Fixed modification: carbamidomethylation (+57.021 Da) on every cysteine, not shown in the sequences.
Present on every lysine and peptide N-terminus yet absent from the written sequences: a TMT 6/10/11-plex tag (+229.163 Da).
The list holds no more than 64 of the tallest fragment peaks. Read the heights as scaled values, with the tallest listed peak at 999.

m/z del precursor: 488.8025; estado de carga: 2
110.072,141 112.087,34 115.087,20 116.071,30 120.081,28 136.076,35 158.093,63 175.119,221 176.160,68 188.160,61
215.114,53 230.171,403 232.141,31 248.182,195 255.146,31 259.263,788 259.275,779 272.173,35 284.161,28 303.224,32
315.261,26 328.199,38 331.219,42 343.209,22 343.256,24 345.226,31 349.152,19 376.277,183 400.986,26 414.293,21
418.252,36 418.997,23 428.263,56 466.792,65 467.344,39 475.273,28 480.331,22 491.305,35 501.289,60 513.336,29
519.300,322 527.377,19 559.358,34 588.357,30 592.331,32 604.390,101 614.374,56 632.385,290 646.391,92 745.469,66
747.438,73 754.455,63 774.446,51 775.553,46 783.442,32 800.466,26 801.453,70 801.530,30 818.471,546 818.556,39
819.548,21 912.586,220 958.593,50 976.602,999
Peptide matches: {"TSTIIGR": "tentative", "TSTLLGR": "tentative"}
These differ only by I and L, which have the same mass.
Measured neutral mass: 975.590 Da
Peak annotations (best match): 112.087 imm(R-NH3) | 158.093 y1-NH3 | 175.119 y1 | 215.114 y2-NH3 | 230.171 intact tag | 232.141 y2 | 303.224 a1 | 328.199 y3-NH3 | 331.219 b1 | 345.226 y3 | 418.252 b2 | 491.305 a3 | 501.289 b3-H2O | 519.300 b3 | 559.358 y5 | 604.390 a4 | 614.374 b4-H2O | 632.385 b4 | 646.391 y6 | 745.469 b5 | 976.602 precursor

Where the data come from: Organism of origin: Bacillus subtilis PY79. The sample: strain: PY79; material: mature spores; extract: high pH reversed-phase peptide fraction; fraction: 5. Digestion was done with trypsin. Spectra from Orbitrap Fusion.